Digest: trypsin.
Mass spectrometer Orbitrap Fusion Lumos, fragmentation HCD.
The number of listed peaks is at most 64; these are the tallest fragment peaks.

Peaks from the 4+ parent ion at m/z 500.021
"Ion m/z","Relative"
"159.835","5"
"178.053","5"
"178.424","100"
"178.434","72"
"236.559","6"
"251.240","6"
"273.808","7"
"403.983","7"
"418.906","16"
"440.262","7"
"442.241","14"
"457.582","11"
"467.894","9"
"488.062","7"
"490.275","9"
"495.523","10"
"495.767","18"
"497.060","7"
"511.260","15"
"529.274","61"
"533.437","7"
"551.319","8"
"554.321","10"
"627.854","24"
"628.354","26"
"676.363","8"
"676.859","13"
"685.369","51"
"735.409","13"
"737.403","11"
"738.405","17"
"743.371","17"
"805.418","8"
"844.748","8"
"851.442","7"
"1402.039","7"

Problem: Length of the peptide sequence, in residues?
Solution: 16 residues in total.

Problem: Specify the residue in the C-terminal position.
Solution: K = lysine.

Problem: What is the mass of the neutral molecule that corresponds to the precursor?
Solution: 1996.055 Da; that is (m/z − 1.00728) times 4.

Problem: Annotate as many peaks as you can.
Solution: {"y(9)+++": 418.91, "b(4)": 442.24, "y(7)++": 490.28, "p-H2O++++": 495.52, "p-NH3++++": 495.77, "b(5)-H2O": 511.26, "b(5)": 529.27, "y(4)": 551.32, "y(8)++": 554.32, "y(9)++": 627.85, "y(9)++ isotope": 628.35, "y(10)-H2O++": 676.36, "y(10)-NH3++": 676.86, "y(10)++": 685.37, "y(5)": 737.40, "b(7)": 743.37, "y(6)": 851.44}

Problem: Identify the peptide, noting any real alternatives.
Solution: RLDGSVDFKKNWIQYK
Confidence in the match: 99%

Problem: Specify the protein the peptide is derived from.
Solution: Fibrinogen gamma chain (FGG, P02679), residues 223 to 238.

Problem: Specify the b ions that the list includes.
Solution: b4, b5 and b7.